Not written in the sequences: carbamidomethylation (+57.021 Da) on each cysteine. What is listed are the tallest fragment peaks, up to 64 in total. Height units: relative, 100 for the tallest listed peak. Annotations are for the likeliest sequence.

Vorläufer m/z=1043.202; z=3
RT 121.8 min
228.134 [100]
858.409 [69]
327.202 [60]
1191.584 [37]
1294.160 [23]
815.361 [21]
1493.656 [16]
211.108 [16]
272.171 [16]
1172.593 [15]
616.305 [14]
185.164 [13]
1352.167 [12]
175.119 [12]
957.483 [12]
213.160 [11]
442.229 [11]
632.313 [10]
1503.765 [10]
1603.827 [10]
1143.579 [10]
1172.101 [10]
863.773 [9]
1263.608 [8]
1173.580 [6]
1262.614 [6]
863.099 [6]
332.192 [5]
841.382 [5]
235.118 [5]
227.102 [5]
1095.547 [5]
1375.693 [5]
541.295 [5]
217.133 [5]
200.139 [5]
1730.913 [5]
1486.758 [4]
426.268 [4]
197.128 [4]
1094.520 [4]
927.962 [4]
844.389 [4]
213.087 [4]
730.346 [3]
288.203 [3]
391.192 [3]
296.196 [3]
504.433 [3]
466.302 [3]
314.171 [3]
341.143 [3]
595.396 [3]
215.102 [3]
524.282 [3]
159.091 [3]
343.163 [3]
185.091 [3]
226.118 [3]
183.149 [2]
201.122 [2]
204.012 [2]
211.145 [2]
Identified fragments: 159.09 Imm-W, 185.09 internal-DP-CO, 185.16 internal-LV-CO, 197.13 internal-VP, 200.14 a2, 201.12 y2-NH3, 211.11 b2-NH3, 213.09 internal-DP, 213.16 internal-LV, 215.10 internal-VD, 226.12 internal-PGA, 227.10 internal-PE, 228.13 b2, 235.12 internal-PH, 314.17 internal-VVD, 327.20 b3, 332.19 y3, 341.14 internal-PEN, 426.27 b4, 442.23 internal-QVVD, 541.30 b5, 632.31 y5, 841.38 y7-NH3, 858.41 y7, 957.48 y8, 1094.52 y9, 1143.58 y24(2+), 1172.10 y25(2+), 1172.59 y25(2+) M+1, 1173.58 y10-H2O, 1191.58 y10, 1262.61 y11, 1263.61 y11 M+1, 1294.16 y27(2+), 1375.69 y12, 1486.76 y14-NH3, 1503.77 y14
Best hit: VQVVDPFGPGAGSSGGLVGALAPHVPENWNAK (good, 90%)
Mods: none
Monoisotopic mass: 3126.5887 Da
Matched intensity: 74%
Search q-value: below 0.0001
Protein: Oxidoreductase, FAD-binding protein (SPO3552, Q5LML1)
Location: 29-60
Taxon: Ruegeria pomeroyi
Neutral mass: 3126.584 Da

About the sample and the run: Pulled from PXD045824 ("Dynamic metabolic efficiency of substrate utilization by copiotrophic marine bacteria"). The study's record names Alteromonas macleodii and Ruegeria pomeroyi DSS-3. Recorded for this sample: strain: DSS-3; material: cells; medium: acetate. The enzyme used for digestion was trypsin. The measurements were made on Orbitrap Fusion.